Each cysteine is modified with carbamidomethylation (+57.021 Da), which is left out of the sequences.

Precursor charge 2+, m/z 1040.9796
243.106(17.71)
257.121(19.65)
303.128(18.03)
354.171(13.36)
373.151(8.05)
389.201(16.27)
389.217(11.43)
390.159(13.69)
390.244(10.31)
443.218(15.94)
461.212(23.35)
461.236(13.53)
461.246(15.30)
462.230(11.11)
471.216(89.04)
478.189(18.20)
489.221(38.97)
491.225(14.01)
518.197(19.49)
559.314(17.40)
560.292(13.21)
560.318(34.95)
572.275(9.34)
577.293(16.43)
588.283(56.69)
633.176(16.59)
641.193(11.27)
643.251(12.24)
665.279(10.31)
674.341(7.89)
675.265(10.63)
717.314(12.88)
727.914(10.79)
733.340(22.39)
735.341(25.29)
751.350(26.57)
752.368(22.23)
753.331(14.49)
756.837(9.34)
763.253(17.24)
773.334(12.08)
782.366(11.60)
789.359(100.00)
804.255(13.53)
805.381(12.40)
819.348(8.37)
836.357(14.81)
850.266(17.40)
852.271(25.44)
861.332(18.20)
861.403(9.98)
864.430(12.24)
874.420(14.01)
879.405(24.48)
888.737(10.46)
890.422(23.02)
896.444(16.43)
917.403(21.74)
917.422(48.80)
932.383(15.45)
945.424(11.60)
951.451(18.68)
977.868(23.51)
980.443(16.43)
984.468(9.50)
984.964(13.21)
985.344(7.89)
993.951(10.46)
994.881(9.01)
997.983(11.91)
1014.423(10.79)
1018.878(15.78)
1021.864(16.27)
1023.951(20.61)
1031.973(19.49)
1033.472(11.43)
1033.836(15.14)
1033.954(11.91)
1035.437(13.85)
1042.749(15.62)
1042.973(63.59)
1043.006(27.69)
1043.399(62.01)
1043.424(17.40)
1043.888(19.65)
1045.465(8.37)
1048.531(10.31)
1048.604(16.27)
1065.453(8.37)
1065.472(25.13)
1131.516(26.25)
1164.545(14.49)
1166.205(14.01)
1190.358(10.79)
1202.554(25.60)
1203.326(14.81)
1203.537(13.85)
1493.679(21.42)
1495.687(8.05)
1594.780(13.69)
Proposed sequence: NSTSVVYQADVQDN[Deamidated]GINQK [very likely]
Modifications: deamidation on N14
Calculated mass: 2079.9709 Da
Precursor mass error: -12.6 ppm
Intensity explained: 34%
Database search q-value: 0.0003
Neutral mass: 2079.945 Da
Stretches of unproven order: N1-T3, G15-I16, N17-K19
Matched peaks:
| m/z | ion |
|---|---|
| 303.128 | b3 |
| 389.217 | y3 |
| 390.159 | b4 |
| 462.230 | internal VYQA |
| 471.216 | b5-H2O |
| 478.189 | internal YQAD |
| 489.221 | b5 |
| 559.314 | y5 |
| 588.283 | b6 |
| 674.341 | y6 |
| 733.340 | b7-H2O |
| 751.350 | b7 |
| 789.359 | y7 |
| 861.403 | b8-H2O |
| 879.405 | b8 |
| 917.422 | y8 |
| 1031.973 | precursor-H2O^2+ |
| 1065.472 | b10 |
| 1131.516 | y10 |
| 1164.545 | b11 |
| 1202.554 | y11 |
| 1493.679 | y13 |

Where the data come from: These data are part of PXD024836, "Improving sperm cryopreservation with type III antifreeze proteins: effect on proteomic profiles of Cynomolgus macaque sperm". The sample: organism: Macaca fascicularis; material: sperm. Peptides were generated by digestion with trypsin. Spectra were acquired on timsTOF Pro.